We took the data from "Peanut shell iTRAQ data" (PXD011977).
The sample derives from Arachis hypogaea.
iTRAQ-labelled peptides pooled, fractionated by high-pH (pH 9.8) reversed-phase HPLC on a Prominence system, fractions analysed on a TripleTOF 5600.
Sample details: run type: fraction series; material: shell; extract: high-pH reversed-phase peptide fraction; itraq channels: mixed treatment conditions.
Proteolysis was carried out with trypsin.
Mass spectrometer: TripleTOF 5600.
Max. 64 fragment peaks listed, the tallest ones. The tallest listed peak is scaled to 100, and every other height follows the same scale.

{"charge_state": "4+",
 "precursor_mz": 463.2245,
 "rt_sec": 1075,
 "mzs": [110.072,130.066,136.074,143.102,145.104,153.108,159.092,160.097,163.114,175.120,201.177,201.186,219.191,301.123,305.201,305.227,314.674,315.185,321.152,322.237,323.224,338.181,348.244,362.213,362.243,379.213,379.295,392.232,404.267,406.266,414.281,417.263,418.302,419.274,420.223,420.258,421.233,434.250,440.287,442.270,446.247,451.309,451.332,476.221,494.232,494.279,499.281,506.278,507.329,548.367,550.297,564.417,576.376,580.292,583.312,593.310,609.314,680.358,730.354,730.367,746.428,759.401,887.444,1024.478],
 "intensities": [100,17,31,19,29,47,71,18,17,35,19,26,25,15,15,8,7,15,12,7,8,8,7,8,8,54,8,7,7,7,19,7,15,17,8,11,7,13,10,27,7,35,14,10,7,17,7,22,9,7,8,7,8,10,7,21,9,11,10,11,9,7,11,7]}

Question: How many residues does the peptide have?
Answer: Peptide length = 12 residues.

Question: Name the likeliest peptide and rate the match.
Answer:
1) [+304.2054]-HWVTEYHVDGFR (confidence 0.99)

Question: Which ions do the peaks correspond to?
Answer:
  110.072 Imm-H
  159.092 Imm-W
  379.213 y3
  175.120 y1
  136.074 Imm-Y
  442.270 b1
  593.310 y5
  414.281 a1
  160.097 Imm-W isotope
  730.367 y6
  476.221 y4-H2O
  494.232 y4
  314.674 b2++

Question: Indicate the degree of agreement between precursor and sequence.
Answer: Calculated m/z: 463.2376; error: -28.3 ppm.

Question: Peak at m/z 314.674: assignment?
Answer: Peak at m/z 314.674, assigned b2++: the first 2 residues (HW), charge 2+.

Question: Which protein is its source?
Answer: isoamylase (Ahy_A07g033472, A0A445C9C7), residues 435 to 446; the same sequence is also encoded elsewhere (other genes: 1).